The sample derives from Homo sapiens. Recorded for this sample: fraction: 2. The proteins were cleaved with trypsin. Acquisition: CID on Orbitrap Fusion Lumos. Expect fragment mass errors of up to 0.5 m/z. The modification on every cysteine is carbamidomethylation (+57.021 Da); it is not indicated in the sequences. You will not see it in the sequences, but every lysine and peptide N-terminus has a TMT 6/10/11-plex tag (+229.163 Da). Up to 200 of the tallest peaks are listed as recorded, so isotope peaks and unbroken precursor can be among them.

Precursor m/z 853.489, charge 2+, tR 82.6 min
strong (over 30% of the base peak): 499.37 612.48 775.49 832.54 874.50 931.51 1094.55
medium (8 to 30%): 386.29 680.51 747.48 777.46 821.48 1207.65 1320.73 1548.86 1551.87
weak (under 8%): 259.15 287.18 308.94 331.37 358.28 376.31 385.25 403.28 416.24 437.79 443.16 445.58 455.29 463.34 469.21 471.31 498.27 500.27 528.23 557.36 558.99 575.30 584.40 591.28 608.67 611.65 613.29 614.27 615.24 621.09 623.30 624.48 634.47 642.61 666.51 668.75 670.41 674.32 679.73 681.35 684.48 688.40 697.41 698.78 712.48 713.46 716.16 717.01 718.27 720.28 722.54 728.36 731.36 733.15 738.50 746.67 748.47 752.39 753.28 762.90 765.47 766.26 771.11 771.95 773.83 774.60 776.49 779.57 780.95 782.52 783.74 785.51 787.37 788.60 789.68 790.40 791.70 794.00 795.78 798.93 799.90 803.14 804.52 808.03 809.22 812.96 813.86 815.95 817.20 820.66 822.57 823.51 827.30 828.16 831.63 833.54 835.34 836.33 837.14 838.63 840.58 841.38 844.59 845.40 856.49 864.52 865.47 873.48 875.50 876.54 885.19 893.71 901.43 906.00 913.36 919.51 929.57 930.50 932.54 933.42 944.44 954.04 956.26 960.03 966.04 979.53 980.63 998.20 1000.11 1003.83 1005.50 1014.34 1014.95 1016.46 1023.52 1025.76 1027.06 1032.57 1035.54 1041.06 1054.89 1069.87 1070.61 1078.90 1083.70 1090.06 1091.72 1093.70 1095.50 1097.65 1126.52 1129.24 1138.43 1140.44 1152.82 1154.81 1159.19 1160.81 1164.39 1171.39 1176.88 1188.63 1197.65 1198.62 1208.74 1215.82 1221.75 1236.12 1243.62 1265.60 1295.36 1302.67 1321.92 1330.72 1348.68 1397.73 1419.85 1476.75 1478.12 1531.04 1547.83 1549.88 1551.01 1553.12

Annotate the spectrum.
376.31,y1 +K
463.34,y2 +S
623.30,y3 +C
680.51,y4 +G
777.46,y5 +P
874.50,y6 +P
437.79,y6++
931.51,y7 +G
1094.55,y8 +Y
1207.65,y9 +L
1320.73,y10 +L
287.18,b1 +G
386.29,b2 +V
499.37,b3 +L
612.48,b4 +L
775.49,b5 +Y
832.54,b6 +G
1083.70,b9 +PPG
1243.62,b10 +C
1330.72,b11 +S
471.31,a3
584.40,a4
747.48,a5
844.59,parent-H2O++
500.27,b3 13C
613.29,b4 13C
624.48,y3 13C
681.35,y4 13C
776.49,b5 13C
833.54,b6 13C
875.50,y6 13C
932.54,y7 13C
1095.50,y8 13C
1208.74,y9 13C
1321.92,y10 13C

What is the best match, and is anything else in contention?
- GVLLYGPPGCSK (0.99)

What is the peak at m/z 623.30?
At m/z 623.30: y3, corresponding to the last 3 residues (CSK), charge 1+.

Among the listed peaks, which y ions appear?
y1, y2, y3, y4, y5, y6, y7, y8, y9 and y10.